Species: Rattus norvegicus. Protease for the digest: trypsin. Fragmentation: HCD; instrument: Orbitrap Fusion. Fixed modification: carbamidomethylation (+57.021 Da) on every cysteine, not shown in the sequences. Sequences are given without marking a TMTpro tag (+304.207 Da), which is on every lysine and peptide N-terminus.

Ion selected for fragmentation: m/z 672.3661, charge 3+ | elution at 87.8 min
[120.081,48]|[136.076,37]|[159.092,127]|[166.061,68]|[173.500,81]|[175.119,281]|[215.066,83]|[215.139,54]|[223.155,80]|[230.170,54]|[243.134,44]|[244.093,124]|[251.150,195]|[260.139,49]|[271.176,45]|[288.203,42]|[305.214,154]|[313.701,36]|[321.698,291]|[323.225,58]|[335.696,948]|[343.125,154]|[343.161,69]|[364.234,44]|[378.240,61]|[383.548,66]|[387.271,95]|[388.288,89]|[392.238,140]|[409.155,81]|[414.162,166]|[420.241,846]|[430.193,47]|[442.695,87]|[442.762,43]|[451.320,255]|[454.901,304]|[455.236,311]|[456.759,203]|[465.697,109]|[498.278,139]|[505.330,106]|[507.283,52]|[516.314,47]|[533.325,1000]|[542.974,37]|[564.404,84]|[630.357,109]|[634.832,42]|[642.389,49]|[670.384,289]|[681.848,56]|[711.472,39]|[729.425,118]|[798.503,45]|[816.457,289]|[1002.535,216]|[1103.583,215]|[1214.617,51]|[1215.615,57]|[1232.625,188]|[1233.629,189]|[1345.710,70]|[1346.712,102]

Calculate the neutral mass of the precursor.
2014.076 Da, where the mass equals 3 times (m/z − 1.00728).

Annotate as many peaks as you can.
immonium W	159.092
y1	175.119
LE-CO internal	215.139
IH-CO internal	223.155
LE internal	243.134
NE internal	244.093
IH internal	251.150
y2-NH3	271.176
y2	288.203
whole tag	305.214
b3 2+	335.696
VNE internal	343.161
IHL internal	364.234
y3	387.271
b4 2+	392.238
b1	420.241
SVNE internal	430.193
b5 2+	456.759
b6-H2O 2+	498.278
a2	505.330
b6 2+	507.283
y4	516.314
b2	533.325
y5	630.357
b8-H2O 2+	634.832
a3	642.389
b3	670.384
y6	729.425
y7	816.457
y8	1002.535
y9	1103.583
y10-H2O	1214.617
y10-H2O 13C	1215.615
y10	1232.625
y10 13C	1233.629
y11	1345.710
y11 13C	1346.712

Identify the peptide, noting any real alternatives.
1) DIHLETWSVNEVLR (very strong)

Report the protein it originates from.
Autophagy related 2A (Atg2a, A0A8I6A310), residues 51 to 64.

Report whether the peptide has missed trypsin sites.
Zero missed sites.

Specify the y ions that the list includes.
y1, y2, y3, y4, y5, y6, y7, y8, y9, y10 and y11.